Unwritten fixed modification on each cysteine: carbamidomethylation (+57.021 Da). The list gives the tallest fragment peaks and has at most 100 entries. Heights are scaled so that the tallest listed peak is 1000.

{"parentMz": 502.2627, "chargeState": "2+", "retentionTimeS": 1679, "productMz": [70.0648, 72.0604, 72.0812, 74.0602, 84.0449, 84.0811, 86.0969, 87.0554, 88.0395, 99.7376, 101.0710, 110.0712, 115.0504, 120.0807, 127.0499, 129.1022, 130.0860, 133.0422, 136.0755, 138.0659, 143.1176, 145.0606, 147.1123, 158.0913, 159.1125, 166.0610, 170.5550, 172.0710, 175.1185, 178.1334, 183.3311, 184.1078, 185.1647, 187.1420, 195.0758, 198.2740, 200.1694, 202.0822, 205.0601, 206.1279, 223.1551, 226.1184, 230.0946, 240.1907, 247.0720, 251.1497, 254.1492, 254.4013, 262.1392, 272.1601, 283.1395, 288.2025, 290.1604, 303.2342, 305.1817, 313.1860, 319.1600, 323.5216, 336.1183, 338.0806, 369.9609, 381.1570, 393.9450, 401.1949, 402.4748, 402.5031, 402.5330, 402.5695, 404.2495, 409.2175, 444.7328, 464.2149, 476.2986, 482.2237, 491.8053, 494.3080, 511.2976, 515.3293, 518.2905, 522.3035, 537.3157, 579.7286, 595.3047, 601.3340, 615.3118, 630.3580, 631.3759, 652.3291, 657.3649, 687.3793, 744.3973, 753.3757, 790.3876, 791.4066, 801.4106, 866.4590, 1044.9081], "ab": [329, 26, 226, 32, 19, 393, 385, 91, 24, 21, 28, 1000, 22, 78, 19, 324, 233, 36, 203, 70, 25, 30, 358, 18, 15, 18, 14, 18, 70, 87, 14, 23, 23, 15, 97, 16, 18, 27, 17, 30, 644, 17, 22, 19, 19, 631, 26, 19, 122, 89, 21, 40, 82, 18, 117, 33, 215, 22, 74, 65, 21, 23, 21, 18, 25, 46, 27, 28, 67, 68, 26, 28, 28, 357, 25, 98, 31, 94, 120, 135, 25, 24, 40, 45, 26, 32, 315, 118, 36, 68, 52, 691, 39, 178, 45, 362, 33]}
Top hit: HLTGIYGDK, confident
Modifications: none
Chemical formula: C45H70N12O14
Mass error: -2.6 ppm
Cleavages seen: 8 of 8
Measured neutral mass: 1002.511 Da
Residues the ladder does not order: none
Peaks accounted for: 74.0602 Imm-T | 84.0811 Imm-K-NH3 | 86.0969 Imm-L/I | 88.0395 Imm-D | 110.0712 Imm-H | 129.1022 y1-H2O | 130.0860 y1-NH3 | 136.0755 Imm-Y | 147.1123 y1 | 223.1551 a2 | 251.1497 b2 | 254.1492 int LTG-H2O | 262.1392 y2 | 272.1601 int LTG | 319.1600 y3 | 336.1183 int YGD | 409.2175 b4 | 464.2149 y4-H2O | 482.2237 y4 | 494.3080 a5 | 522.3035 b5 | 595.3047 y5 | 652.3291 y6 | 753.3757 y7 | 866.4590 y8

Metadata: Sample origin: Schistosoma mansoni. Sample conditions: material: esophageal fragment of adult worm; time: adult, 45 days after mouse infection. Proteins were digested with trypsin. Recorded on Q Exactive HF.